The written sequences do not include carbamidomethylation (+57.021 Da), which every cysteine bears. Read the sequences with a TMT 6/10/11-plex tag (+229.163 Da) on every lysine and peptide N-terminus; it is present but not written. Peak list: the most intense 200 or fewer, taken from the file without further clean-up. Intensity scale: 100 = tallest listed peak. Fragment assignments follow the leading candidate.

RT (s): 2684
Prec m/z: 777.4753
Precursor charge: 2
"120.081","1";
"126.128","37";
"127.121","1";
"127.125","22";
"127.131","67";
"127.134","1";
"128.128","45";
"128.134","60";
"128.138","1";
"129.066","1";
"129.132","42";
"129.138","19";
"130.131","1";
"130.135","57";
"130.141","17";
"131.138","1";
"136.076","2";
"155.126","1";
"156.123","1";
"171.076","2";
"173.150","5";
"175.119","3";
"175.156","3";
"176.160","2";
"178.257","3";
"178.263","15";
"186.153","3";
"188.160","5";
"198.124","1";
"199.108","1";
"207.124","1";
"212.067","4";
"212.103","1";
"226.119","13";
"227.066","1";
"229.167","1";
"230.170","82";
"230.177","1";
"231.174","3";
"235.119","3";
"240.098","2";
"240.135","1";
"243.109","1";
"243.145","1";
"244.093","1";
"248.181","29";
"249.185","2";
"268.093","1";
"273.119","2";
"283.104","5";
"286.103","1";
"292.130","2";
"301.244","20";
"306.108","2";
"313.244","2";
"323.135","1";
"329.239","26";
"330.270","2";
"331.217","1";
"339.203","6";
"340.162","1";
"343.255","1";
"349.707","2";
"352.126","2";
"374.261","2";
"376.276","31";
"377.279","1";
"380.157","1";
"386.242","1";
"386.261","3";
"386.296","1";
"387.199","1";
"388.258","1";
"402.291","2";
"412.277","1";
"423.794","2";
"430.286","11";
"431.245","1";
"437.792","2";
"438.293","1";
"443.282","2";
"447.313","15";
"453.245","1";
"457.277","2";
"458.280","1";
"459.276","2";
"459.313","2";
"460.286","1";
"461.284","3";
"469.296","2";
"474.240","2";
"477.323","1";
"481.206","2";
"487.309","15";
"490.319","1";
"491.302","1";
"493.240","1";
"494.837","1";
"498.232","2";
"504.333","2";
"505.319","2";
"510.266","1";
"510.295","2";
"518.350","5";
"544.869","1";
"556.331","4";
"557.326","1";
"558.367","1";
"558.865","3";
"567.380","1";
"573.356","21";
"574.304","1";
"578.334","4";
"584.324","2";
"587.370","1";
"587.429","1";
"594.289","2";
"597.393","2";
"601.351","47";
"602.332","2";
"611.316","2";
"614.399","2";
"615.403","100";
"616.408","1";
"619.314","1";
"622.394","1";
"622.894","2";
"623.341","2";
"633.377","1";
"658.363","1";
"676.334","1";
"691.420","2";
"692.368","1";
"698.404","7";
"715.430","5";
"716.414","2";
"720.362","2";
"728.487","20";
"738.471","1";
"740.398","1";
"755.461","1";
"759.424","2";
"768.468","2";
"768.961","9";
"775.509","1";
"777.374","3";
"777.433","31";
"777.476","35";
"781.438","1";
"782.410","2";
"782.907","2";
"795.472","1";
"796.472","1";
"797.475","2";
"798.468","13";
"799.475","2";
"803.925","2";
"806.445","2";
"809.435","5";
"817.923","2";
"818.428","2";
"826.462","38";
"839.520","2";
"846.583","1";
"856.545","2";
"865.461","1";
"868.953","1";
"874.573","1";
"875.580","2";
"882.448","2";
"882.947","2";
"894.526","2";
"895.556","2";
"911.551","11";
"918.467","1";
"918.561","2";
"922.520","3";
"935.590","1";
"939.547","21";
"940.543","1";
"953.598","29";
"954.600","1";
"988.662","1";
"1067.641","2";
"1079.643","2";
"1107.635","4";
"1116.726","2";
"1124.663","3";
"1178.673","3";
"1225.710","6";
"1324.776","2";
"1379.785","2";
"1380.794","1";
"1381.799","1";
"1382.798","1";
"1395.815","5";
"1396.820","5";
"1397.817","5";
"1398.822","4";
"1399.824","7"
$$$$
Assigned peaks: 376.28 y1, 447.31 y2, 518.35 y3, 615.40 y4, 728.49 y5, 856.55 y6, 953.60 y7, 1067.64 y8, 1124.66 y9, 1225.71 y10, 329.24 b1, 430.29 b2, 487.31 b3, 601.35 b4, 698.40 b5, 826.46 b6, 939.55 b7, 1107.64 b9, 1178.67 b10, 597.39 y4-H2O, 839.52 y6-NH3, 412.28 b2-H2O, 469.30 b3-H2O, 584.32 b4-NH3, 809.44 b6-NH3, 922.52 b7-NH3, 301.24 a1, 402.29 a2, 459.31 a3, 573.36 a4, 798.47 a6, 911.55 a7, 1079.64 a9, 768.47 precursor-H2O(2+), 768.96 precursor-NH3(2+), 777.48 precursor(2+), 198.12 int. PQ-CO, 212.10 int. NP, 226.12 int. PQ, 240.14 int. PAA, 273.12 int. TGN, 339.20 int. PQL, 340.16 int. NPQ, 453.25 int. NPQL, 578.33 int. PQLPAA, 230.17 cleaved tag, 126.13 tag reporter, 127.12 tag reporter, 127.13 tag reporter, 127.13 tag reporter, 127.13 tag reporter, 128.13 tag reporter, 128.13 tag reporter, 128.14 tag reporter, 129.13 tag reporter, 129.14 tag reporter, 130.13 tag reporter, 130.14 tag reporter, 130.14 tag reporter, 131.14 tag reporter, 231.17 cleaved tag isotope, 377.28 y1 isotope, 616.41 y4 isotope, 799.48 a6 isotope, 940.54 b7 isotope, 954.60 y7 isotope
Top hit: VTGNPQLPAAK
P(correct): 0.99
Elemental formula: C64[13C]8H122N16[15N]2O19; Mass error: +1.1 ppm; Intensity explained: 76%; Cleavages seen: 10 of 10; Measured neutral mass: 1552.936 Da; Residues whose order the peaks leave open: none

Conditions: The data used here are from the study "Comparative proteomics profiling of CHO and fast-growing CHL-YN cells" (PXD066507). organism=Cricetulus griseus. Recorded for this sample: tmt channels: CHO-K1-IgG cells, CHL-YN-IgG cells, lung tissue (triplicates); fraction: 12. Digestion was done with trypsin. Instrument and fragmentation method: Orbitrap Fusion Lumos, HCD.